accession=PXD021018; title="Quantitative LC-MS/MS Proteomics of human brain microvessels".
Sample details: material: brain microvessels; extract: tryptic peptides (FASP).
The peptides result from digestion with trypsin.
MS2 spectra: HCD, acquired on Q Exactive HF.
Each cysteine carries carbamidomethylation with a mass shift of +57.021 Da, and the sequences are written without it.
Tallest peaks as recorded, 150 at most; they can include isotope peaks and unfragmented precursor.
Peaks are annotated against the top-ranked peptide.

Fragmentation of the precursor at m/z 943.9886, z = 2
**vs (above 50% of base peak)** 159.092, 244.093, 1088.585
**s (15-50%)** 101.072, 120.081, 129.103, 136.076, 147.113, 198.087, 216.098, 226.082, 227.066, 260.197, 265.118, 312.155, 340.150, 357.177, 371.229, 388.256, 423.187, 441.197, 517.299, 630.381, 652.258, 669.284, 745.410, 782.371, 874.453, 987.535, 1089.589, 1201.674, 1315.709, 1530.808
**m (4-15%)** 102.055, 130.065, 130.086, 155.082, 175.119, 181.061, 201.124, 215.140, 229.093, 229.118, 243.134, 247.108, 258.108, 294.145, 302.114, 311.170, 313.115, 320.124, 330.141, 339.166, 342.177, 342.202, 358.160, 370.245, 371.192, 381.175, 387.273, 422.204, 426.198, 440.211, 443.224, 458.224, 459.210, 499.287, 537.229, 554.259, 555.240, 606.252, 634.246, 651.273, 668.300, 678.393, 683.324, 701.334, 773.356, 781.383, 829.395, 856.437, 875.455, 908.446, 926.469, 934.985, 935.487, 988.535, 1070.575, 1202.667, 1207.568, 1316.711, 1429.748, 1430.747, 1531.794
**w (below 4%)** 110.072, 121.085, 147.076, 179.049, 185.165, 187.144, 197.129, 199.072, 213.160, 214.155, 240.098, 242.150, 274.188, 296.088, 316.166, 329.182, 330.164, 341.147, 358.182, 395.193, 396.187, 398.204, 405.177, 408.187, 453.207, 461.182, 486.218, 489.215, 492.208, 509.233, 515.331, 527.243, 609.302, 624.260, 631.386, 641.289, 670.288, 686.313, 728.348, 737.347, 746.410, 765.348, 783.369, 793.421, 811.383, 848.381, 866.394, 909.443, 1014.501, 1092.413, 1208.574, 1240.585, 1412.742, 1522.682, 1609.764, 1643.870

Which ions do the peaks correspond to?
ion	m/z
y1 +K	147.113
y2 +L	260.197
y3 +Q	388.256
y4 +E	517.299
y5 +L	630.381
y6 +D	745.410
y7 +E	874.453
y8 +L	987.535
y9 +T	1088.585
y10 +I	1201.674
y11 +N	1315.709
y12 +N	1429.748
y13 +T	1530.808
b2 +QD	244.093
b3 +L	357.177
b4 +T	458.224
b6 +NN	686.313
y1-H2O	129.103
y1-NH3	130.086
y3-H2O	370.245
y3-NH3	371.229
y4-H2O	499.287
y7-H2O	856.437
y9-H2O	1070.575
b2-H2O	226.082
b2-NH3	227.066
b3-H2O	339.166
b3-NH3	340.150
b4-H2O	440.211
b4-NH3	441.197
b5-H2O	554.259
b5-NH3	555.240
b6-H2O	668.300
b6-NH3	669.284
b7-H2O	781.383
b7-NH3	782.371
b14-H2O	1609.764
a1	101.072
a2	216.098
a3	329.182
parent-H2O++	934.985
int(LT-CO)	187.144
int(LT-H2O)	197.129
int(DL-CO)	201.124
int(QL-CO)	214.155
int(LT)	215.140
int(NN)	229.093
int(DL)	229.118
int(EQ-H2O)	240.098
int(QL)	242.150
int(LE)	243.134
int(EQ)	258.108
int(DLT-H2O)	312.155
int(TNN)	330.141
int(DLT)	330.164
int(NNI)	342.177
int(LED)	358.160
int(LEQ)	371.192
int(LTNN)	443.224
int(TLED)	459.210
int(DLEQ)	486.218
imm(E)	102.055
b3 isotope	358.182
y5 isotope	631.386
b6-NH3 isotope	670.288
y6 isotope	746.410
b7-NH3 isotope	783.369
y7 isotope	875.455
parent-H2O++ isotope	935.487
y8 isotope	988.535
y9 isotope	1089.589
y10 isotope	1202.667
y11 isotope	1316.711
y12 isotope	1430.747

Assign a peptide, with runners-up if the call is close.
QDLTNNITLEDLEQLK (confident)

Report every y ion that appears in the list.
y1, y2, y3, y4, y5, y6, y7, y8, y9, y10, y11, y12 and y13.